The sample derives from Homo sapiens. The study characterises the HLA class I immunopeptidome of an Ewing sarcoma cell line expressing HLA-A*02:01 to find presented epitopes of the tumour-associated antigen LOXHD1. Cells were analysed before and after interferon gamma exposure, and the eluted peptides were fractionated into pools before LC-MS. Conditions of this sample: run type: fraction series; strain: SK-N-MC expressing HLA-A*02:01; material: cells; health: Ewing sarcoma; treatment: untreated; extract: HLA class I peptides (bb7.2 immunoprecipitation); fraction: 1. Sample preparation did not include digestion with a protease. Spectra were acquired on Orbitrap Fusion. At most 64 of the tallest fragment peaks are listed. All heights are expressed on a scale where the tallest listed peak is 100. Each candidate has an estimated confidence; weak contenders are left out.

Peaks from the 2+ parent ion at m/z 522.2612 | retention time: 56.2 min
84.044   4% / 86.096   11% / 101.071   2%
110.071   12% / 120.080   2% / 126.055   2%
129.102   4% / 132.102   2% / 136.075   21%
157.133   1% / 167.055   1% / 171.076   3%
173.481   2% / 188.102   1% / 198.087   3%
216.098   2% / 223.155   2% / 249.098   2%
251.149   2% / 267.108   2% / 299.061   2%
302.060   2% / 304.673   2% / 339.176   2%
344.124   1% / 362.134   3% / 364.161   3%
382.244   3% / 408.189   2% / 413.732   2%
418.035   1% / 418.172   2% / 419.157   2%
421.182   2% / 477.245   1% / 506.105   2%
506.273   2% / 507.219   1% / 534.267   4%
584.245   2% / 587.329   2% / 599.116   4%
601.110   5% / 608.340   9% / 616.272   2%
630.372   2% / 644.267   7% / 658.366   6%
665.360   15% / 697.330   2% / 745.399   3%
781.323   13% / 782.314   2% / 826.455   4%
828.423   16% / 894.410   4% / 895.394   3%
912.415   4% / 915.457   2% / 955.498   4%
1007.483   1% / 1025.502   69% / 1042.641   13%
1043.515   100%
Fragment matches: 132.10 y1; 382.24 y3; 608.34 y5; 304.67 y5 2+; 665.36 y6; 828.42 y7; 915.46 y8; 216.10 b2; 912.42 b8; 198.09 b2-H2O; 362.13 b3-NH3; 418.17 b4-H2O; 419.16 b4-NH3; 644.27 b6-H2O; 781.32 b7-H2O; 782.31 b7-NH3; 894.41 b8-H2O; 895.39 b8-NH3; 101.07 a1; 188.10 a2; 1043.52 p; 364.16 internal PEH; 421.18 internal GPEH; 477.25 internal PEHL; 84.04 immonium E-H2O; 86.10 immonium L/I; 110.07 immonium H; 136.08 immonium Y
Candidate: QSYGPEHLL (near certain)
Chemical formula: C47H70N12O15; Calculated monoisotopic mass: 1042.5084 Da; Error: -0.5 ppm; Matched intensity: 61%; Backbone bonds with an ion: 6 of 8; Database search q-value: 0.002; Protein match: Vacuolar protein sorting-associated protein 33B (VPS33B, Q9H267)